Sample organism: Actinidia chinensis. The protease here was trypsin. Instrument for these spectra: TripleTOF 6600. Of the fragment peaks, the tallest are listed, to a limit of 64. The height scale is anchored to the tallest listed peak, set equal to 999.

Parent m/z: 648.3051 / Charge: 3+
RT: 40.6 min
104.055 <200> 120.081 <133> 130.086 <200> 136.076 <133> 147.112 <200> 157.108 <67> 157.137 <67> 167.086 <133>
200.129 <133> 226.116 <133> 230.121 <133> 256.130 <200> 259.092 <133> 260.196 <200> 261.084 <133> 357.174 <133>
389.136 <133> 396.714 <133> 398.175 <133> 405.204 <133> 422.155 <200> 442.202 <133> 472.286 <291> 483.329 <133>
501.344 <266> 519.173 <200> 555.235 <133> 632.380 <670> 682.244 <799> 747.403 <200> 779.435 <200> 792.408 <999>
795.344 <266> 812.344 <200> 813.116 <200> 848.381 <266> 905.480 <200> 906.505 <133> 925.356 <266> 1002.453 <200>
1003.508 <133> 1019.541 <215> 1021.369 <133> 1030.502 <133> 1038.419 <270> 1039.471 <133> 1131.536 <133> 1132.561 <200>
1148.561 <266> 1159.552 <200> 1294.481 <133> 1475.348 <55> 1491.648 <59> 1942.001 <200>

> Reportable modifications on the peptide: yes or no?
Yes. To be listed: carbamidomethylation on C10.

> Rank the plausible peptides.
{"MEEEYIENLC[Carbamidomethyl]MQILK": "very strong"}

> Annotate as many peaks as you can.
- 792.408: y6
- 682.244: b5
- 632.380: y5
- 1038.419: b8
- 501.344: y4
- 1148.561: y9
- 1019.541: y8
- 905.480: y7
- 104.055: immonium M
- 130.086: y1-NH3
- 147.112: y1
- 260.196: y2
- 422.155: int(EEY)
- 519.173: b4
- 136.076: immonium Y
- 259.092: int(EE)
- 357.174: int(IEN)
- 396.714: y6(2+)
- 483.329: y4-H2O
- 1021.369: b8-NH3
- 1131.536: y9-NH3
- 1294.481: b10-NH3

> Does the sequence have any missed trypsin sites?
Missed sites: 0.

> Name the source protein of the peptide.
T-complex protein 1 subunit gamma (CEY00_Acc18148, A0A2R6QGP9), residues 261 to 275.

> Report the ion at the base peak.
At m/z 792.408: y6, corresponding to the last 6 residues (CMQILK), charge 1+.

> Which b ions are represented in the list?
b4, b5 and b8.